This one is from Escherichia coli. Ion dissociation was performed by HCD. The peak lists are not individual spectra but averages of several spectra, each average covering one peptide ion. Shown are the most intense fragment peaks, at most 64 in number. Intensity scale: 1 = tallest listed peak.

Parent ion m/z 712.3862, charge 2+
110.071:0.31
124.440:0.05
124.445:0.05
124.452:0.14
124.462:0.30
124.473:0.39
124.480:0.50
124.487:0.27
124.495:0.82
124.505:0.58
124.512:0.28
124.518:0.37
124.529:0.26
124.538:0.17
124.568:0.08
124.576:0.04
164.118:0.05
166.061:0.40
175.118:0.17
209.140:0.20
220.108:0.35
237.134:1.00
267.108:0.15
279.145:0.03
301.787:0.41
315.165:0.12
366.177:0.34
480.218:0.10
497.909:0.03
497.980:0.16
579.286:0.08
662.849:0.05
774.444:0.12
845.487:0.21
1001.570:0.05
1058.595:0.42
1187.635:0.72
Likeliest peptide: VHEGGVATGTIINR [high]
Mods: none
Monoisotopic mass: 1422.7579 Da
Explained intensity: 38%
Bond coverage: 8 of 13
Annotation: y1 175.118, y7 774.444, y8 845.487, y10 1001.570, y11 1058.595, y12 1187.635, y13++ 662.849, b2 237.134, b3 366.177, b5 480.218, b6 579.286, a2 209.140, imm(H) 110.071